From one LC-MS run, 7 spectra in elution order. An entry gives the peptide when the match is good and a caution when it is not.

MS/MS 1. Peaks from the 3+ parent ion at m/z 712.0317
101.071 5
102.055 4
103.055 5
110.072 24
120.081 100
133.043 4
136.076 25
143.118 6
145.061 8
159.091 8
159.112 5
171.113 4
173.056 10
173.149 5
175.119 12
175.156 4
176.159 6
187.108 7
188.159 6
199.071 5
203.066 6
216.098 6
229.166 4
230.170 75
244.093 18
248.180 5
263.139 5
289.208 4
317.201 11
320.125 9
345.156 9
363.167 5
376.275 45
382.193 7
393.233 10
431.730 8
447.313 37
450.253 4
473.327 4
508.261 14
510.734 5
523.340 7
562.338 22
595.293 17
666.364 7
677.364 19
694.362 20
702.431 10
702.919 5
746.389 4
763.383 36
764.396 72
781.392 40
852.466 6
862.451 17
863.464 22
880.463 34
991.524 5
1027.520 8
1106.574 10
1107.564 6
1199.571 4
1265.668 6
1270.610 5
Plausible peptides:
- [TMT6plex]-YDSVSVFN[Deamidated]GAVSDDAK[TMT6plex] selected as M+1 (0.90)
Formula: C88[13C]8H147N19[15N]2O33
Order taken from the database: none
Fragment annotation:
101.071 5 unassigned
102.055 4 unassigned
103.055 5 unassigned
110.072 24 unassigned
120.081 100 immonium F
133.043 4 unassigned
136.076 25 immonium Y
143.118 6 int AV-CO
145.061 8 int N[Deamidated]G-CO
159.091 8 unassigned
159.112 5 int SV-CO
171.113 4 int AV
173.056 10 int N[Deamidated]G
173.149 5 unassigned
175.119 12 unassigned
175.156 4 unassigned
176.159 6 unassigned
187.108 7 int SV
188.159 6 unassigned
199.071 5 unassigned
203.066 6 int DS
216.098 6 unassigned
229.166 4 unassigned
230.170 75 intact tag
244.093 18 int N[Deamidated]GA
248.180 5 unassigned
263.139 5 unassigned
289.208 4 unassigned
317.201 11 unassigned
320.125 9 int FN[Deamidated]G
345.156 9 unassigned
363.167 5 unassigned
376.275 45 y1
382.193 7 unassigned
393.233 10 b1
431.730 8 unassigned
447.313 37 y2
450.253 4 unassigned
473.327 4 unassigned
508.261 14 b2
510.734 5 unassigned
523.340 7 unassigned
562.338 22 y3
595.293 17 b3
666.364 7 a4
677.364 19 y4
694.362 20 b4
702.431 10 unassigned
702.919 5 unassigned
746.389 4 y5-H2O
763.383 36 b5-H2O
764.396 72 y5
781.392 40 b5
852.466 6 a6
862.451 17 b6-H2O
863.464 22 y6
880.463 34 b6
991.524 5 y8
1027.520 8 b7
1106.574 10 unassigned
1107.564 6 unassigned
1199.571 4 b9
1265.668 6 unassigned
1270.610 5 b10

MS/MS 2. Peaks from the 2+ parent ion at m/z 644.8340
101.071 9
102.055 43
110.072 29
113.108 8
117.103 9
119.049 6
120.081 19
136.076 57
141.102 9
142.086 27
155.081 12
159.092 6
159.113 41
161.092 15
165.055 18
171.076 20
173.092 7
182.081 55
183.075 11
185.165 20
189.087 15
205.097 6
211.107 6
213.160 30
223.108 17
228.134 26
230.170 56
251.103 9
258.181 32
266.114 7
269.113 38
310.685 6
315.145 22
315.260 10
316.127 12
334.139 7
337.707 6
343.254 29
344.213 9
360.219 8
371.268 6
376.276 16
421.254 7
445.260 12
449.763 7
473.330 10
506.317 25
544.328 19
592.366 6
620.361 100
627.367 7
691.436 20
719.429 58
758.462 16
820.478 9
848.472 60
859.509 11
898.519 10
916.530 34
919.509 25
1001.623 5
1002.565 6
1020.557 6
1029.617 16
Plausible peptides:
- [TMT6plex]-LYNVEATSY (0.99)
Formula: C56[13C]4H90N11[15N]O19
Precursor error: -1.2 ppm
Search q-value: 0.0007
Cleavage: one end was not made by the enzyme
Order taken from the database: none
Fragment annotation:
101.071 9 unassigned
102.055 43 immonium E
110.072 29 unassigned
113.108 8 unassigned
117.103 9 unassigned
119.049 6 unassigned
120.081 19 unassigned
136.076 57 immonium Y
141.102 9 unassigned
142.086 27 unassigned
155.081 12 unassigned
159.092 6 unassigned
159.113 41 unassigned
161.092 15 unassigned
165.055 18 unassigned
171.076 20 unassigned
173.092 7 unassigned
182.081 55 y1
183.075 11 unassigned
185.165 20 unassigned
189.087 15 unassigned
205.097 6 unassigned
211.107 6 unassigned
213.160 30 unassigned
223.108 17 unassigned
228.134 26 unassigned
230.170 56 intact tag
251.103 9 y2-H2O
258.181 32 unassigned
266.114 7 unassigned
269.113 38 y2
310.685 6 unassigned
315.145 22 unassigned
315.260 10 a1
316.127 12 unassigned
334.139 7 unassigned
337.707 6 unassigned
343.254 29 b1
344.213 9 unassigned
360.219 8 unassigned
371.268 6 unassigned
376.276 16 unassigned
421.254 7 unassigned
445.260 12 unassigned
449.763 7 unassigned
473.330 10 unassigned
506.317 25 b2
544.328 19 unassigned
592.366 6 a3
620.361 100 b3
627.367 7 unassigned
691.436 20 a4
719.429 58 b4
758.462 16 unassigned
820.478 9 a5
848.472 60 b5
859.509 11 unassigned
898.519 10 unassigned
916.530 34 unassigned
919.509 25 b6
1001.623 5 unassigned
1002.565 6 unassigned
1020.557 6 b7
1029.617 16 unassigned

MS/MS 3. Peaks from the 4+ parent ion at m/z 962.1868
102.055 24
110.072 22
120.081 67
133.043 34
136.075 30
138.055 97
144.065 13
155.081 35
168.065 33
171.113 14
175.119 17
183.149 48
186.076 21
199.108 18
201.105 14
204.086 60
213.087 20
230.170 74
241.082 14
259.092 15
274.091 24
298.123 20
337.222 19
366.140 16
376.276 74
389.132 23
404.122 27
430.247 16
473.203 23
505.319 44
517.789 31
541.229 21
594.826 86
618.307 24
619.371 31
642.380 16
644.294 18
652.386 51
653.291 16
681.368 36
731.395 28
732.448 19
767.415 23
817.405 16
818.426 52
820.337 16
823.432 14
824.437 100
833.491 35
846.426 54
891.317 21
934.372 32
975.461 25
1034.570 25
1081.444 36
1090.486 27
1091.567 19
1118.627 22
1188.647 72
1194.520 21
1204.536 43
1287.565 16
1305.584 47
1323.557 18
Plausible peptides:
- [TMT6plex]-VC[Carbamidomethyl]ELDEN[Deamidated]NTPM[Oxidation]C[Carbamidomethyl]VC[Carbamidomethyl]QDPTSC[Carbamidomethyl]PGPIGDFEK[TMT6plex] selected as M+1 (0.80)
- [TMT6plex]-VC[Carbamidomethyl]ELDENN[Deamidated]TPM[Oxidation]C[Carbamidomethyl]VC[Carbamidomethyl]QDPTSC[Carbamidomethyl]PGPIGDFEK[TMT6plex] selected as M+1 (0.10)
Fragment annotation (first sequence):
102.055 24 immonium E
110.072 22 unassigned
120.081 67 immonium F
133.043 34 immonium C(cam)
136.075 30 unassigned
138.055 97 unassigned
144.065 13 unassigned
155.081 35 int PG
168.065 33 unassigned
171.113 14 int IG
175.119 17 unassigned
183.149 48 unassigned
186.076 21 unassigned
199.108 18 int TP
201.105 14 unassigned
204.086 60 unassigned
213.087 20 int DP
230.170 74 intact tag
241.082 14 unassigned
259.092 15 unassigned
274.091 24 unassigned
298.123 20 unassigned
337.222 19 unassigned
366.140 16 unassigned
376.276 74 y1
389.132 23 unassigned
404.122 27 int C[Carbamidomethyl]QD
430.247 16 unassigned
473.203 23 unassigned
505.319 44 y2
517.789 31 y7++
541.229 21 unassigned
594.826 86 y9++
618.307 24 b3
619.371 31 unassigned
642.380 16 unassigned
644.294 18 unassigned
652.386 51 y3
653.291 16 unassigned
681.368 36 unassigned
731.395 28 b4
732.448 19 unassigned
767.415 23 y4
817.405 16 y13++
818.426 52 a5
820.337 16 unassigned
823.432 14 unassigned
824.437 100 y5
833.491 35 unassigned
846.426 54 b5
891.317 21 unassigned
934.372 32 unassigned
975.461 25 b6
1034.570 25 y7
1081.444 36 unassigned
1090.486 27 b7
1091.567 19 unassigned
1118.627 22 unassigned
1188.647 72 y9
1194.520 21 unassigned
1204.536 43 b8
1287.565 16 b9-H2O
1305.584 47 b9
1323.557 18 unassigned

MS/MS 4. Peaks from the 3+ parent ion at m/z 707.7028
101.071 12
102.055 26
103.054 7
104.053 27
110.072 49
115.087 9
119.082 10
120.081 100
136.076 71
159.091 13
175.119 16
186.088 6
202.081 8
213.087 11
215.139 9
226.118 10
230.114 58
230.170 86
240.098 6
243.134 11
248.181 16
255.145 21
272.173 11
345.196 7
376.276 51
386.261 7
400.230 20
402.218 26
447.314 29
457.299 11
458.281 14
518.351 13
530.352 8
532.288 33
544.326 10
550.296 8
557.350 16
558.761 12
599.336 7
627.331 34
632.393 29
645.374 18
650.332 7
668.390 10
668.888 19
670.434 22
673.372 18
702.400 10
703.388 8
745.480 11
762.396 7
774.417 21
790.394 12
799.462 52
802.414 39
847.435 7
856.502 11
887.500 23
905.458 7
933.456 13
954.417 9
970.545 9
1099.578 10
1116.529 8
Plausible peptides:
- [TMT6plex]-GVASEEMNSVLEIPYPR selected as M+1 (0.99)
Formula: C90[13C]4H151N22[15N]O30S
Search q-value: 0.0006
Order taken from the database: G1-V2, N8-V10, P14-Y15
Fragment annotation:
101.071 12 unassigned
102.055 26 immonium E
103.054 7 unassigned
104.053 27 immonium M
110.072 49 unassigned
115.087 9 unassigned
119.082 10 unassigned
120.081 100 unassigned
136.076 71 immonium Y
159.091 13 unassigned
175.119 16 y1
186.088 6 unassigned
202.081 8 unassigned
213.087 11 unassigned
215.139 9 unassigned
226.118 10 unassigned
230.114 58 unassigned
230.170 86 intact tag
240.098 6 unassigned
243.134 11 unassigned
248.181 16 unassigned
255.145 21 y2-NH3
272.173 11 y2
345.196 7 unassigned
376.276 51 unassigned
386.261 7 b2
400.230 20 unassigned
402.218 26 unassigned
447.314 29 unassigned
457.299 11 b3
458.281 14 unassigned
518.351 13 unassigned
530.352 8 unassigned
532.288 33 y4
544.326 10 b4
550.296 8 unassigned
557.350 16 unassigned
558.761 12 unassigned
599.336 7 unassigned
627.331 34 unassigned
632.393 29 unassigned
645.374 18 y5
650.332 7 unassigned
668.390 10 unassigned
668.888 19 unassigned
670.434 22 unassigned
673.372 18 b5
702.400 10 unassigned
703.388 8 unassigned
745.480 11 unassigned
762.396 7 unassigned
774.417 21 y6
790.394 12 unassigned
799.462 52 unassigned
802.414 39 b6
847.435 7 unassigned
856.502 11 unassigned
887.500 23 y7
905.458 7 a7
933.456 13 b7
954.417 9 unassigned
970.545 9 unassigned
1099.578 10 unassigned
1116.529 8 b9-H2O

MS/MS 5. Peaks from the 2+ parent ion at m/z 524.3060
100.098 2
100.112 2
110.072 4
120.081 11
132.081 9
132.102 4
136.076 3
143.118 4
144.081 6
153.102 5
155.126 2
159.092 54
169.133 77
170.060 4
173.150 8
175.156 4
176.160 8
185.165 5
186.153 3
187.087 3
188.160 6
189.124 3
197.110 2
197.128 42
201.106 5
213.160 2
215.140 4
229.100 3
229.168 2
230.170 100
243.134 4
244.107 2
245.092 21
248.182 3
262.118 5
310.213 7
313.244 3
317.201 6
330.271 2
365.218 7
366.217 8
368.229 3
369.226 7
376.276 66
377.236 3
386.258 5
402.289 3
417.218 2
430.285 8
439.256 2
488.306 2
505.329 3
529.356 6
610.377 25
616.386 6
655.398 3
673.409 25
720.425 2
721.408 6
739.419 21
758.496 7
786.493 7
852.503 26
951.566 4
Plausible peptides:
- [TMT6plex]-SLVSGLWG (0.75)
Fragment annotation:
100.098 2 unassigned
100.112 2 unassigned
110.072 4 unassigned
120.081 11 unassigned
132.081 9 unassigned
132.102 4 unassigned
136.076 3 unassigned
143.118 4 unassigned
144.081 6 unassigned
153.102 5 unassigned
155.126 2 unassigned
159.092 54 immonium W
169.133 77 unassigned
170.060 4 unassigned
173.150 8 unassigned
175.156 4 unassigned
176.160 8 unassigned
185.165 5 unassigned
186.153 3 unassigned
187.087 3 unassigned
188.160 6 unassigned
189.124 3 unassigned
197.110 2 unassigned
197.128 42 unassigned
201.106 5 unassigned
213.160 2 unassigned
215.140 4 unassigned
229.100 3 unassigned
229.168 2 unassigned
230.170 100 intact tag
243.134 4 unassigned
244.107 2 y2-H2O
245.092 21 unassigned
248.182 3 unassigned
262.118 5 y2
310.213 7 unassigned
313.244 3 unassigned
317.201 6 b1
330.271 2 unassigned
365.218 7 unassigned
366.217 8 unassigned
368.229 3 unassigned
369.226 7 unassigned
376.276 66 unassigned
377.236 3 unassigned
386.258 5 unassigned
402.289 3 a2
417.218 2 unassigned
430.285 8 b2
439.256 2 unassigned
488.306 2 unassigned
505.329 3 unassigned
529.356 6 b3
610.377 25 unassigned
616.386 6 b4
655.398 3 b5-H2O
673.409 25 b5
720.425 2 unassigned
721.408 6 unassigned
739.419 21 unassigned
758.496 7 a6
786.493 7 b6
852.503 26 unassigned
951.566 4 unassigned

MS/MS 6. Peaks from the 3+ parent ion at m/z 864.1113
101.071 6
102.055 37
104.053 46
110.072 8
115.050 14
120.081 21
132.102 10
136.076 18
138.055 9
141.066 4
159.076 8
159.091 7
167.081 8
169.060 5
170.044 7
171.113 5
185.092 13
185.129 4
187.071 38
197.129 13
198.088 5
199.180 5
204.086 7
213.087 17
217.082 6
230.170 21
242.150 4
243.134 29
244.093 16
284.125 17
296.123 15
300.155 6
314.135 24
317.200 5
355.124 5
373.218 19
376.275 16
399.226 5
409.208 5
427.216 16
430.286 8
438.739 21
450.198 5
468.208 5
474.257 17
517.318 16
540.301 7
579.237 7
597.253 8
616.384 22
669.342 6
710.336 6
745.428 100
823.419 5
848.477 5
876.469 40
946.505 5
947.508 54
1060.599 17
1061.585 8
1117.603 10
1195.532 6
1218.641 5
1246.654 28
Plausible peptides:
- [TMT6plex]-SLSVEMALGEP[Oxidation]DAPSELLEGGEI selected as M+2 (0.25)
- [TMT6plex]-SLSVEMALGEPDAP[Oxidation]SELLEGGEI selected as M+2 (0.25)
Fragment annotation (first sequence):
101.071 6 unassigned
102.055 37 immonium E
104.053 46 immonium M
110.072 8 unassigned
115.050 14 int GG
120.081 21 unassigned
132.102 10 y1
136.076 18 unassigned
138.055 9 unassigned
141.066 4 unassigned
159.076 8 int GE-CO
159.091 7 unassigned
167.081 8 int PS-H2O
169.060 5 int GE-H2O
170.044 7 unassigned
171.113 5 int LG
185.092 13 int PS
185.129 4 int AL
187.071 38 int GE
197.129 13 unassigned
198.088 5 unassigned
199.180 5 unassigned
204.086 7 unassigned
213.087 17 unassigned
217.082 6 int SE
230.170 21 intact tag
242.150 4 int ALG
243.134 29 y2-H2O
244.093 16 int EGG
284.125 17 int DAP
296.123 15 int PSE-H2O
300.155 6 y3-H2O
314.135 24 int PSE
317.200 5 b1
355.124 5 unassigned
373.218 19 unassigned
376.275 16 unassigned
399.226 5 unassigned
409.208 5 unassigned
427.216 16 int PSEL
430.286 8 b2
438.739 21 unassigned
450.198 5 unassigned
468.208 5 unassigned
474.257 17 unassigned
517.318 16 b3
540.301 7 int PSELL
579.237 7 unassigned
597.253 8 unassigned
616.384 22 b4
669.342 6 int PSELLE
710.336 6 unassigned
745.428 100 b5
823.419 5 unassigned
848.477 5 a6
876.469 40 b6
946.505 5 unassigned
947.508 54 b7
1060.599 17 b8
1061.585 8 unassigned
1117.603 10 b9
1195.532 6 unassigned
1218.641 5 unassigned
1246.654 28 b10

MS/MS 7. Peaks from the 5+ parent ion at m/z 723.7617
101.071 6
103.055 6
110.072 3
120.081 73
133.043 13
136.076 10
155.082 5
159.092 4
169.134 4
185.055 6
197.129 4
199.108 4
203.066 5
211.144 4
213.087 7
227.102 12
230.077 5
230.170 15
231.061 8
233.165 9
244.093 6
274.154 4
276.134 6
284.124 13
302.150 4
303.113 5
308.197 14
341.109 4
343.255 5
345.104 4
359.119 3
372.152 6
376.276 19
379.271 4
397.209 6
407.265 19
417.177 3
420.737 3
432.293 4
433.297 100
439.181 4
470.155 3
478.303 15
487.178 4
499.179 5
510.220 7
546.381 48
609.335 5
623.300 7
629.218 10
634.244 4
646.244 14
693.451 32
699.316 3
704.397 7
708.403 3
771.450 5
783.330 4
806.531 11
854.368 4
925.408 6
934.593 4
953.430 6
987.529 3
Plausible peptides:
- DDNPGFPPLVAPEPDALC[Carbamidomethyl]AAFQDNEQLFLGK[TMT6plex] (0.90)
Formula: C160[13C]4H245N38[15N]O51S
Precursor error: +3.3 ppm
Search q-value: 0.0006
Order taken from the database: P4-G5, P7-L9, V10-E25
Fragment annotation:
101.071 6 immonium Q
103.055 6 unassigned
110.072 3 unassigned
120.081 73 immonium F
133.043 13 immonium C(cam)
136.076 10 unassigned
155.082 5 int PG
159.092 4 unassigned
169.134 4 unassigned
185.055 6 unassigned
197.129 4 unassigned
199.108 4 int PE-CO
203.066 5 a2
211.144 4 int PL
213.087 7 int PD
227.102 12 int PE
230.077 5 int DN
230.170 15 intact tag
231.061 8 b2
233.165 9 unassigned
244.093 6 int QD
274.154 4 unassigned
276.134 6 int FQ
284.124 13 int PDA
302.150 4 int PGF
303.113 5 int C[Carbamidomethyl]AA
308.197 14 int PPL
341.109 4 int DNE-H2O
343.255 5 unassigned
345.104 4 b3
359.119 3 int DNE
372.152 6 int NEQ
376.276 19 y1
379.271 4 unassigned
397.209 6 int VAPE
407.265 19 int PPLV
417.177 3 unassigned
420.737 3 unassigned
432.293 4 unassigned
433.297 100 y2
439.181 4 int PEPD
470.155 3 unassigned
478.303 15 int PPLVA
487.178 4 int QDNE
499.179 5 b5
510.220 7 int PEPDA
546.381 48 y3
609.335 5 int PGFPPL
623.300 7 int PEPDAL
629.218 10 b6-NH3
634.244 4 unassigned
646.244 14 b6
693.451 32 y4
699.316 3 unassigned
704.397 7 unassigned
708.403 3 unassigned
771.450 5 unassigned
783.330 4 unassigned
806.531 11 y5
854.368 4 unassigned
925.408 6 unassigned
934.593 4 y6
953.430 6 b9
987.529 3 unassigned

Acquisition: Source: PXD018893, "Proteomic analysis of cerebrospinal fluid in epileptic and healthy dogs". The sample under study is from Canis lupus familiaris. CSF proteins (35 µg) reduced, alkylated, acetone-precipitated, trypsin-digested, TMT sixplex labelled with pooled internal standard; nanoLC on 50 cm PepMap C18, 120 min gradient, Q Exactive Plus positive mode DDA Top8 with HCD. Sample conditions: material: cerebrospinal fluid. Digestion protease: trypsin. The measurements were made on Q Exactive Plus.